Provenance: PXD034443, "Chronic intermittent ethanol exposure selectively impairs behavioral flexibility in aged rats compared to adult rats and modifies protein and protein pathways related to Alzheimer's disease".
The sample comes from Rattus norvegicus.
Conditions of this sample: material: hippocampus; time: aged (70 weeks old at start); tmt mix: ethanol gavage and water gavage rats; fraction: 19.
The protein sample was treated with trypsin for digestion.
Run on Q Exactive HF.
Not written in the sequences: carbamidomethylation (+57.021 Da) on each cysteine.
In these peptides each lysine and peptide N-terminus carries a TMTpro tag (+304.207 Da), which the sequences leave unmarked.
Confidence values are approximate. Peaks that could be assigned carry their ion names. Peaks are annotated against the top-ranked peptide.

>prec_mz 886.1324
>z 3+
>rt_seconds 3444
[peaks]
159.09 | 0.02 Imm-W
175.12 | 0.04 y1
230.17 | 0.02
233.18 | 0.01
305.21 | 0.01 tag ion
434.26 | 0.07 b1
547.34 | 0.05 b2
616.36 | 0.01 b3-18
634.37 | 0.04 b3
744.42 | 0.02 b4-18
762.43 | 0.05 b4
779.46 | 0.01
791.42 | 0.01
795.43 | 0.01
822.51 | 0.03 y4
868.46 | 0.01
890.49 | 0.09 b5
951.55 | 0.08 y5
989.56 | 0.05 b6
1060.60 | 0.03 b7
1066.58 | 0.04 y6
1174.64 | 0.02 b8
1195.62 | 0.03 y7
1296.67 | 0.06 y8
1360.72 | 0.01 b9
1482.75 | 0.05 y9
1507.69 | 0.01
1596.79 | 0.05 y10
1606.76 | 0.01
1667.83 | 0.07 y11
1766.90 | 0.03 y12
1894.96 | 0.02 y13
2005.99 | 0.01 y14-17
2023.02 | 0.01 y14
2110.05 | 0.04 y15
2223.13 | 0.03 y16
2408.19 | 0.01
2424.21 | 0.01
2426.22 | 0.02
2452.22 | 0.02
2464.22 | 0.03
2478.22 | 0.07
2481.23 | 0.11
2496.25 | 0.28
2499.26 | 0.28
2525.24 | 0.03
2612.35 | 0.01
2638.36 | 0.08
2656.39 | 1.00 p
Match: EISQQVANWTEDENTKR
Match probability: 99%
Mods: only the fixed ones | Chemical formula: C101[13C]14H184N28[15N]4O39 | Monoisotopic mass: 2655.3750 Da | Bond coverage: 14 of 16 | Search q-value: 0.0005 | Protein match: Polyamine oxidase (Paox, A0A8I6AEP5) | Protein's organism: Rattus norvegicus | Order not fixed by the main ion series: N14-K16